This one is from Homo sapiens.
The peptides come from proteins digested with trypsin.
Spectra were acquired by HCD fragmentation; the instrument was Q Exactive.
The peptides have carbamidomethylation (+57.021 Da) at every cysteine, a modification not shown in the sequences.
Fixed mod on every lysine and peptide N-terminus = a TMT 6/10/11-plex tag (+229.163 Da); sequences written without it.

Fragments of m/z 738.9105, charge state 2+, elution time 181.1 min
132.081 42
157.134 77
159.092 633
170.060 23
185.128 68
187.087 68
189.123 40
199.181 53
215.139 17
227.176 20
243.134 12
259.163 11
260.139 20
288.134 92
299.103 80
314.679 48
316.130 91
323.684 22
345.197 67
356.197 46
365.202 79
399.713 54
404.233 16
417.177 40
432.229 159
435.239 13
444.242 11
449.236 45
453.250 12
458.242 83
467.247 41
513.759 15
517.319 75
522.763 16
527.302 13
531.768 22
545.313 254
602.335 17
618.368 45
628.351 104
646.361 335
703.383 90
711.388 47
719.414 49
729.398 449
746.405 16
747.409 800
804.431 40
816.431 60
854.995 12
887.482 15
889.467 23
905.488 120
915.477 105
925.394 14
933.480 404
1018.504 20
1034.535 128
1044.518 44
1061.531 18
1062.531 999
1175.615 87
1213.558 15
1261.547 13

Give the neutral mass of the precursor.
1475.806 Da, which is the difference m/z − 1.00728 multiplied by 2.

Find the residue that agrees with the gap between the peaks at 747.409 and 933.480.
Difference 186.071, in line with tryptophan (W) (residue mass 186.079).

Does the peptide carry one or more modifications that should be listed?
No, none.

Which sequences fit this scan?
DSITTWEILAV
Conf.: 99%

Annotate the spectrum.
* 157.13 = internal LA-CO
* 159.09 = W immonium
* 185.13 = internal LA
* 189.12 = y2
* 199.18 = internal IL-CO
* 215.14 = internal IT
* 227.18 = internal IL
* 243.13 = internal EI
* 260.14 = internal TW-CO
* 288.13 = internal TW
* 316.13 = internal WE
* 345.20 = b1
* 404.23 = a2
* 417.18 = internal TWE
* 432.23 = b2
* 517.32 = a3
* 527.30 = b3-H2O
* 545.31 = b3
* 618.37 = a4
* 628.35 = b4-H2O
* 646.36 = b4
* 719.41 = a5
* 729.40 = b5-H2O
* 747.41 = b5
* 905.49 = a6
* 915.48 = b6-H2O
* 933.48 = b6
* 1034.54 = a7
* 1044.52 = b7-H2O
* 1062.53 = b7
* 1175.62 = b8

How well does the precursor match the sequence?
Theory gives m/z 738.9110; the error is then -0.7 ppm.

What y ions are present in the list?
y2.

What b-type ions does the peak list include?
b1, b2, b3, b4, b5, b6, b7 and b8.